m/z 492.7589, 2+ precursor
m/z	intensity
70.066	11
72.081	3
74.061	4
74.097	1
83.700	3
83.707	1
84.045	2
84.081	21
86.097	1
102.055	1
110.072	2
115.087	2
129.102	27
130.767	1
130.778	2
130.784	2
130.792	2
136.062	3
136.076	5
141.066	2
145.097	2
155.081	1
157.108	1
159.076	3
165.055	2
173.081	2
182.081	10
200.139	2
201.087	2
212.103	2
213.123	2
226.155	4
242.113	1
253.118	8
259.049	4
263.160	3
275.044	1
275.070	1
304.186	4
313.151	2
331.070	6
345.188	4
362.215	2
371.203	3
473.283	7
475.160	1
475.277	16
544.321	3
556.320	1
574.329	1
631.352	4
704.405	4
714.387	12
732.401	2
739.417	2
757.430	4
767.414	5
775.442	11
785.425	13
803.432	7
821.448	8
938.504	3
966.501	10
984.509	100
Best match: RSTKTGTAY (almost certain, 99%)
PTMs: none | Molecular formula: C41H69N13O15 | Intensity explained: 56% | Backbone bonds with an ion: 6 of 8 | Source protein: Probable ATP-dependent RNA helicase DDX5 (DDX5, P17844) | Protein positions: 434-442 | Order taken from the database: R1-T3
Fragment ions: [(182.081, "y1"), (253.118, "y2"), (345.188, "b3"), (473.283, "b4"), (574.329, "b5"), (631.352, "b6"), (732.401, "b7"), (803.432, "b8"), (556.320, "b5-H2O"), (714.387, "b7-H2O"), (785.425, "b8-H2O"), (704.405, "a7"), (775.442, "a8"), (984.509, "p"), (74.061, "imm(T)"), (84.081, "imm(K-NH3)"), (136.076, "imm(Y)")]

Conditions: Organism of origin: Homo sapiens. The sample: material: leukemic blasts; clinical group: acute myeloid leukemia; extract: MHC class I peptides. The experiment did not involve protease digestion of the sample. The spectra were recorded on Q Exactive HF.